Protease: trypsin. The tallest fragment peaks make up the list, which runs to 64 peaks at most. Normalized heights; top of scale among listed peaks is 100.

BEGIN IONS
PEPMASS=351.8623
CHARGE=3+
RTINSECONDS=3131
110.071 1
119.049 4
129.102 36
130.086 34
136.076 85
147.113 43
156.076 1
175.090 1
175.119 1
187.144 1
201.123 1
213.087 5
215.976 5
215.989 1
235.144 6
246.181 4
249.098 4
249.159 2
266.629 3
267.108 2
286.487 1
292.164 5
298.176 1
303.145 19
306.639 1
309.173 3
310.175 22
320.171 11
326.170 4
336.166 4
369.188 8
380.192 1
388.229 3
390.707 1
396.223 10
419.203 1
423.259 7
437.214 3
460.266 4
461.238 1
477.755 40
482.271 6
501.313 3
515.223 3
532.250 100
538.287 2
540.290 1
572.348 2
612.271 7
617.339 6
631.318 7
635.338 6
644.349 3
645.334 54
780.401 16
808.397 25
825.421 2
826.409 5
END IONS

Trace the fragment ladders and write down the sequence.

The neutral mass is 1052.565 Da for the 3+ precursor at m/z 351.8623.

From the C-terminus, the y series, with water plus one proton (19.018) as its origin:
y1 147.113: +128.095 = K
y2 310.175: +163.062 = Y
y3 423.259: +113.084 = L/I
y4 538.287: +115.028 = D
y5 635.338: +97.051 = P
Mass difference, last y ion to MH+: 418.23 = an unresolved gap

Combined: (418.23 Da)PDLYK. These steps give only the mass of each gap. Any L could be I.

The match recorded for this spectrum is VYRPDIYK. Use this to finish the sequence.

The gap of 418.23 is VYR, calculated 418.233.
Its calculated mass is 1052.565 Da, and the precursor gives 1052.565.

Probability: 99%
Assigned peaks:
129.102  y1-H2O
130.086  y1-NH3
136.076  immonium Y
147.113  y1
213.087  PD internal
235.144  a2
292.164  y2-H2O
310.175  y2
320.171  YR internal
326.170  PDI internal
369.188  RPD internal
396.223  y6++
423.259  y3
477.755  y7++
482.271  RPDI internal
532.250  YRPD internal
538.287  y4
631.318  b5
635.338  y5